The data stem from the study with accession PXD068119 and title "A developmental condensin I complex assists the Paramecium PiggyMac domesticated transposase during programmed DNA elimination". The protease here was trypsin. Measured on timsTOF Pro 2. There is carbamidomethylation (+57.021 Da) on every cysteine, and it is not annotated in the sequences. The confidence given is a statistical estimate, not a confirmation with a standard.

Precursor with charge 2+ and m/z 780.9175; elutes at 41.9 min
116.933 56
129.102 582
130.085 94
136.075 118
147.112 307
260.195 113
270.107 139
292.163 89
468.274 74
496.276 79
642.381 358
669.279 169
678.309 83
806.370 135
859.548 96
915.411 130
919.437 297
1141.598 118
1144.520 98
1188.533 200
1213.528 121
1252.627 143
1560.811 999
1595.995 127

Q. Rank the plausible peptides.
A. KYQEEQIGPDILK
Match confidence: 99%

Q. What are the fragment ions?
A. 129.102 [y1-18], 130.085 [y1-17], 136.075 [Y immonium], 147.112 [y1], 260.195 [y2], 270.107 [int GPD], 292.163 [b2], 642.381 [y6], 678.309 [b5], 806.370 [b6], 919.437 [b7], 1141.598 [y10], 1188.533 [b10], 1252.627 [y11-17], 1560.811 [precursor]

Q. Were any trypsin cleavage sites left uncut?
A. 1, namely after K1.